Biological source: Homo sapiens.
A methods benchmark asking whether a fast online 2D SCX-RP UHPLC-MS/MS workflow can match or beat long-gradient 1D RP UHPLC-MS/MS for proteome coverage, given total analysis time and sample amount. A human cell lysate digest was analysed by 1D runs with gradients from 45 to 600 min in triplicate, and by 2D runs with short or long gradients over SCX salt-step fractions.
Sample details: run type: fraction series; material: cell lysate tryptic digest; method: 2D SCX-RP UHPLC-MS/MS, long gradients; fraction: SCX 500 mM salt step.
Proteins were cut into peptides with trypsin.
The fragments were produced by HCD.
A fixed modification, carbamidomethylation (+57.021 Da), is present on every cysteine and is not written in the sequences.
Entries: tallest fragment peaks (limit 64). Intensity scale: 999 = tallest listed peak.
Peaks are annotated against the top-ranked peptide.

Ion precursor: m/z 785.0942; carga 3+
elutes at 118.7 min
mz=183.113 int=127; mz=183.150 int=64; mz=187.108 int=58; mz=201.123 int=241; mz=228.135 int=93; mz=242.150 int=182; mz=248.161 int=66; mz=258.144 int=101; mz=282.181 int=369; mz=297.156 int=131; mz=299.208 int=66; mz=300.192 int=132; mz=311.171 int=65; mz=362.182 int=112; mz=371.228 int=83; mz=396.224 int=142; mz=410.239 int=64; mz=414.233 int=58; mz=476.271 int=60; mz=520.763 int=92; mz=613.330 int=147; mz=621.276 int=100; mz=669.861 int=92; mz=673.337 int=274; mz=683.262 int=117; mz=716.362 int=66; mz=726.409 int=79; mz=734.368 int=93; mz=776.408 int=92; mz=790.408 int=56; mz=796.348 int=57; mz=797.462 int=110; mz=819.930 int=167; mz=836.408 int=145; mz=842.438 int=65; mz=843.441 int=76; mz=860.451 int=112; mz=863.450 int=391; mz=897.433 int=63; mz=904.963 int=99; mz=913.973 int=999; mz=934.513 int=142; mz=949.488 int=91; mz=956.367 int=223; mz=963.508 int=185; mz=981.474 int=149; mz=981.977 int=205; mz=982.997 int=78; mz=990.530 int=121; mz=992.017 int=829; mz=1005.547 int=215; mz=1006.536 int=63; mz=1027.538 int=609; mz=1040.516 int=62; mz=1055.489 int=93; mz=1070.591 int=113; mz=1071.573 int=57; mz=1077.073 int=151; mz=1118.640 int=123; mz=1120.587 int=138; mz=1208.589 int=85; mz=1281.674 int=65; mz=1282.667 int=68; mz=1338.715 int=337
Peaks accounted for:
248.161 → y2
476.271 → y4
613.330 → y5
726.409 → y6
934.513 → y8
1005.547 → y9
1118.640 → y10
1338.715 → y12
669.861 → y12^2
819.930 → y15^2
863.450 → y16^2
913.973 → y17^2
963.508 → y18^2
992.017 → y19^2
1027.538 → y20^2
1077.073 → y21^2
1120.587 → y22^2
201.123 → b2
300.192 → b3
371.228 → b4
904.963 → y17-18^2
183.113 → b2-18
282.181 → b3-18
410.239 → b5-18
187.108 → int. SV
228.135 → int. VAG
258.144 → int. SVA
Assignment: ISVAGVTSSNVGYLAHAIHQ(deam)VTK
Certainty: confident, 99%
Mods: deamidation on Q20; Matched intensity: 62%; Bond coverage: 16 of 22; Source protein: Aspartate aminotransferase, mitochondrial (GOT2, P00505); Protein's organism: Homo sapiens; Precursor neutral mass: 2352.261 Da; Residues whose order the peaks leave open: S9-V11, G12-Y13, H16-A17, Q20-V21, T22-K23